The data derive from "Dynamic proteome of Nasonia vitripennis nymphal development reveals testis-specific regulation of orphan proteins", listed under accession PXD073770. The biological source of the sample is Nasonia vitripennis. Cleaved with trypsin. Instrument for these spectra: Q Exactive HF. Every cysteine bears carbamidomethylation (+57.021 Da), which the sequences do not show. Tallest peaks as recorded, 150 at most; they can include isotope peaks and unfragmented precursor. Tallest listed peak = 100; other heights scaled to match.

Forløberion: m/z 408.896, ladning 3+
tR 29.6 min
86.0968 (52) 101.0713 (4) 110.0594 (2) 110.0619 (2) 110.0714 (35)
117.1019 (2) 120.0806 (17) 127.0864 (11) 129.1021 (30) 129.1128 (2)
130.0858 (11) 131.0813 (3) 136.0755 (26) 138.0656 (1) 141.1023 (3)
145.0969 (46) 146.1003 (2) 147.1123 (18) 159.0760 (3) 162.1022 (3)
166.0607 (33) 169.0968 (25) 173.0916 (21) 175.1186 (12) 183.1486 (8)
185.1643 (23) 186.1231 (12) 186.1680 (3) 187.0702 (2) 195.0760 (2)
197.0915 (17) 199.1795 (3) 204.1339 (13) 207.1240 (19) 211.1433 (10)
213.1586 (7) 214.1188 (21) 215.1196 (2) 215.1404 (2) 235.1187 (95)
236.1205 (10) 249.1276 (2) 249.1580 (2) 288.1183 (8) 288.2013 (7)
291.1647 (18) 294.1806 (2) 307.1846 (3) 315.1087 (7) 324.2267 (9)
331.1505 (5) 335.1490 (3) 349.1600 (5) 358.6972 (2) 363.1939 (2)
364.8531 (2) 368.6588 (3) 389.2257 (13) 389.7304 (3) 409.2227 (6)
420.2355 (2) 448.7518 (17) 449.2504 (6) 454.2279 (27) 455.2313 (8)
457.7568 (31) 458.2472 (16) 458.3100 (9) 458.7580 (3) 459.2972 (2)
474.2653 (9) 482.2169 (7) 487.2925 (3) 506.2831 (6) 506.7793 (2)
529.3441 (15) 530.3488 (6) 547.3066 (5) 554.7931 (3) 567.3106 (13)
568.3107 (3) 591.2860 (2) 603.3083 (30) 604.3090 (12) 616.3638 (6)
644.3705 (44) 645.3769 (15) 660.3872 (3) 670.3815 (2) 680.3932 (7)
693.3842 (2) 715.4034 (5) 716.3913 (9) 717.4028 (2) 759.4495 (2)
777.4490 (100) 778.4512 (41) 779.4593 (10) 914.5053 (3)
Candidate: VNPHPLIYSGK
Conf.: very strong, 99%
PTMs: none
Chemical formula: C57H89N15O15
Share of listed intensity explained: 59%
Bonds covered: 9 of 10
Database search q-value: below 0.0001
Taxon: Nasonia vitripennis
Stretches of unproven order: V1-N2
Identified fragments: 86.0968 is imm(L/I), 110.0714 is imm(H), 129.1021 is y(1)-H2O, 130.0858 is y(1)-NH3, 136.0755 is imm(Y), 147.1123 is y(1), 183.1486 is PL-CO internal, 186.1231 is a(2), 197.0915 is b(2)-NH3, 204.1339 is y(2), 207.1240 is PH-CO internal, 211.1433 is PL internal, 214.1188 is b(2), 215.1196 is b(2) isotope, 235.1187 is PH internal, 236.1205 is PH internal isotope, 291.1647 is y(3), 324.2267 is PLI internal, 349.1600 is NPH internal, 389.2257 is y(7)++, 389.7304 is y(7)++ isotope, 448.7518 is y(8)-H2O++, 449.2504 is y(8)-H2O++ isotope, 454.2279 is y(4), 455.2313 is y(4) isotope, 457.7568 is y(8)++, 487.2925 is PLIY internal, 506.2831 is y(9)++, 554.7931 is y(10)-NH3++, 567.3106 is y(5), 568.3107 is y(5) isotope, 680.3932 is y(6), 777.4490 is y(7), 778.4512 is y(7) isotope, 779.4593 is y(7) 2nd isotope, 914.5053 is y(8)
Apparently also in the isolation window: TADAGILR (2+), giving 173.0916 is b(2), 175.1186 is y(1), 288.1183 is b(3), 288.2013 is y(2), 458.3100 is y(4), 529.3441 is y(5), 644.3705 is y(6), 715.4034 is y(7)